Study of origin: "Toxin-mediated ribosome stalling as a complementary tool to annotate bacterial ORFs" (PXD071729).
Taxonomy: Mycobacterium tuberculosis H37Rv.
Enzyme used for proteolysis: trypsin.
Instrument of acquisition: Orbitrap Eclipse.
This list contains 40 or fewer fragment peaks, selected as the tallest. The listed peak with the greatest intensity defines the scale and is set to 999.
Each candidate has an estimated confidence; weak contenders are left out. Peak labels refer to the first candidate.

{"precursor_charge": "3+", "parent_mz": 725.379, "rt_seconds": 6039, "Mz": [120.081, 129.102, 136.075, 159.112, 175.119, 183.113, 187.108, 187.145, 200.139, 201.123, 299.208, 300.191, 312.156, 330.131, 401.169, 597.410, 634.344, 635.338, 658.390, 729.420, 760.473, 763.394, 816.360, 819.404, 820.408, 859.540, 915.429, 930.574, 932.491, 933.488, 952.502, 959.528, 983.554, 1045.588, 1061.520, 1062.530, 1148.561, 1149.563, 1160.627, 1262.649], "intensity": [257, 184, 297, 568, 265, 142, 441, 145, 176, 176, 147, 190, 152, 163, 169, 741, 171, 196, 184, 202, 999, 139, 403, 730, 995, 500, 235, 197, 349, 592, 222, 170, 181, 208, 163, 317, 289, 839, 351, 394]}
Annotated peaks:
| m/z | ion |
|---|---|
| 175.119 | y(1) +R |
| 597.410 | y(5) |
| 299.208 | y(5)^2+ |
| 760.473 | y(6) +Y |
| 859.540 | y(7) +V |
| 930.574 | y(8) +A |
| 1045.588 | y(9) +D |
| 1160.627 | y(10) +D |
| 729.420 | y(13)^2+ +VVV |
| 816.360 | b(7) |
| 915.429 | b(8) +V |
| 330.131 | int VDD |
| 401.169 | int VDDA |
| 136.075 | immonium Y |
Sequences that fit: {"IC(cam)EQEGVVVDDAVYPLVIR": "very high"}
Molecular formula: C96H156N24O31S | Theoretical neutral mass: 2173.1089 Da | Share of listed intensity explained: 37% | Bond coverage: 10 of 18 | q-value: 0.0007 | Source protein: DNA polymerase III subunit gamma/tau (dnaX, P9WNT9) | Organism: Mycobacterium tuberculosis | Neutral mass: 2173.115 Da | Stretches of unproven order: I1-G6, P15-I18
Probable second peptide in the scan: SVLSELGEMEVVR, charge 2, m/z 724.38; its peaks: b(2) 187.108, b(3) 300.191, y(7) 819.404, y(8) 932.491, y(10) 1148.561